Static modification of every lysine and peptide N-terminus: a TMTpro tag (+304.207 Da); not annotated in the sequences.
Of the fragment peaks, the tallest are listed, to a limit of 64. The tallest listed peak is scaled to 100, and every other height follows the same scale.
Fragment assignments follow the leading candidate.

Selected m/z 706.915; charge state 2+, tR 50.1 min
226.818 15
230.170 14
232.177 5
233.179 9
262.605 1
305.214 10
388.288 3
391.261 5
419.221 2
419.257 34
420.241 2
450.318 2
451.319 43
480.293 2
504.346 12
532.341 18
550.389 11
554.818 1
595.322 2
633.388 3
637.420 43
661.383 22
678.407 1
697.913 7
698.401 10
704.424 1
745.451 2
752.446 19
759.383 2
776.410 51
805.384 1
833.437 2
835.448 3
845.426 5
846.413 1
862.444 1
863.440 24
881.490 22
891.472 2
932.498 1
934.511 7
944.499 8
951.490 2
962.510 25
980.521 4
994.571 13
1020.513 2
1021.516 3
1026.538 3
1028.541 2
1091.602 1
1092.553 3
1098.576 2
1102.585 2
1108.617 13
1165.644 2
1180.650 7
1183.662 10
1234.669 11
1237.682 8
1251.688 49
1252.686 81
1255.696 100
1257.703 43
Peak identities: 451.32 = y1 +K, 550.39 = y2 +V, 637.42 = y3 +S, 752.45 = y4 +D, 881.49 = y5 +E, 994.57 = y6 +I, 419.26 = b1 +N, 532.34 = b2 +I, 661.38 = b3 +E, 776.41 = b4 +D, 863.44 = b5 +S, 962.51 = b6 +V, 759.38 = b4-NH3, 845.43 = b5-H2O, 846.41 = b5-NH3, 944.50 = b6-H2O, 391.26 = a1, 504.35 = a2, 633.39 = a3, 835.45 = a5, 934.51 = a6, 697.91 = precursor-H2O++, 698.40 = precursor-NH3++, 305.21 = cleaved tag
First choice: NIEDSVK
ID confidence: almost certain
Mods: only the fixed ones; Elemental formula: C49[13C]14H107N11[15N]4O20; Theoretical neutral mass: 1411.8168 Da; Bonds covered: 6 of 6; Protein match: Alanine dehydrogenase (alaDH, Q6MKC3); Position in protein: 224-230; Protein's organism: Bdellovibrio bacteriovorus; Measured neutral mass: 1411.815 Da; Order taken from the database: none

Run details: The sample was prepared from Bdellovibrio bacteriovorus HD100. Recorded for this sample: strain: HD100 and K-12 MG1655; material: cell pellet; genotype: wild type; medium: Ca/HEPES buffer. The protein sample was treated with trypsin for digestion. The instrument was Orbitrap Fusion Lumos.